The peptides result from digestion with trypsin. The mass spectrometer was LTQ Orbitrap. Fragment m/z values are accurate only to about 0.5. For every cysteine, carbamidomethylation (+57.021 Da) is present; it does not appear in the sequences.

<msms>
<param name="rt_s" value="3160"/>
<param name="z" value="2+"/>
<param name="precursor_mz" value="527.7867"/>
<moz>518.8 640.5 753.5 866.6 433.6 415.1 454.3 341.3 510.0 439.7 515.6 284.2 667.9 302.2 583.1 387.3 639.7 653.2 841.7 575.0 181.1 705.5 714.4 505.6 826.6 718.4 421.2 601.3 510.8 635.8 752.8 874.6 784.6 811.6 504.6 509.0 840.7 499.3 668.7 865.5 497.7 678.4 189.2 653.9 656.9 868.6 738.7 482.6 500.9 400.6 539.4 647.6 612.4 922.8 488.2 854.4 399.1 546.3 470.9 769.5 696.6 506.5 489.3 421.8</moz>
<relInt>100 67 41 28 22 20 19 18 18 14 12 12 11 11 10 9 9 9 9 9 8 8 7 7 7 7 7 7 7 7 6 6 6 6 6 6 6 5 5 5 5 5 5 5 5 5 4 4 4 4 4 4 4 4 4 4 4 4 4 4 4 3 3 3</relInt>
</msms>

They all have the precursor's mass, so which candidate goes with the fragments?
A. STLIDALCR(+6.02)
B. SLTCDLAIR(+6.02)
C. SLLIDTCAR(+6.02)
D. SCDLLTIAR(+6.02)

Option A: STLIDALCR(+6.02). Matched ions (b and y): 13 for A, 5 for B, 3 for C and 2 for D.

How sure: near certain
Marked peaks:
ion	m/z
y1	181.1
b2	189.2
b3-H2O	284.2
b3	302.2
y2	341.3
a4	387.3
y3	454.3
prec-H2O++	518.8
b6	601.3
y5	640.5
b7-H2O	696.6
b7	714.4
y6	753.5
y7	866.6
b8	874.6